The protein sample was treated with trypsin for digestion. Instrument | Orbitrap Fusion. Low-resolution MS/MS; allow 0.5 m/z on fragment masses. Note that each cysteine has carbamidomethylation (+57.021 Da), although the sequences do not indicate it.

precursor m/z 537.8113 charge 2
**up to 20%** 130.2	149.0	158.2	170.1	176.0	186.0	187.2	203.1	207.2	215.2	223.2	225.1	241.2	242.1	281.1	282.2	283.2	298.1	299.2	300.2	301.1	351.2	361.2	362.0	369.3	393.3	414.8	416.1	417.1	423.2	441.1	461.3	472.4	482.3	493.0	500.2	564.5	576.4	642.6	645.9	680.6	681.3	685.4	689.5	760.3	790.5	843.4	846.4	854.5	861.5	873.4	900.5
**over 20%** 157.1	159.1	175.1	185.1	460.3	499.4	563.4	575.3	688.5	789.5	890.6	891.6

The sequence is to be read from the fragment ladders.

Precursor neutral mass is 1073.608 Da (m/z 537.8113, charge state 2+).

Series: y; read from: C-terminus; start: water plus a proton (19.018):
y1 175.1: +156.1 = R
y? 361.2: +186.1 = a gap that could be W, or A + D, or E + G, or S + V
y? 460.3: +99.1 = V
y? 575.3: +115.0 = D
y? 688.5: +113.2 = L/I
y? 789.5: +101.0 = T
y? 890.6: +101.1 = T
Delta mass, final y ion to intact peptide (MH+): 184.0 = a gap that could be A + L/I, or P + S

For the b series, read from the N-terminus and start from a proton (1.007):
b2 185.1: +184.1 = a gap that could be A + L/I, or P + S
b? 900.5: +715.4 = residues left unassigned
Delta mass, final b ion to full peptide (MH+ minus water): 156.1 = R

What the steps support is [gap 184.1]TTLDV[gap 186.1]R; they leave the rest open. Mass does not tell L from I, so L stands for either.

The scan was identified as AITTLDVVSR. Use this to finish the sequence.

184.1 = AI (calculated 184.121)
186.1 = VS (calculated 186.100)
The peptide's calculated mass is 1073.608 Da.

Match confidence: almost certain
Identified fragments:
175.1  y1 +R
361.2  y3 +VS
460.3  y4 +V
575.3  y5 +D
688.5  y6 +L
789.5  y7 +T
890.6  y8 +T
185.1  b2 +AI
900.5  b9
873.4  y8-NH3
369.3  b4-H2O
482.3  b5-H2O
157.1  a2
461.3  y4 isotope
576.4  y5 isotope
689.5  y6 isotope
790.5  y7 isotope
891.6  y8 isotope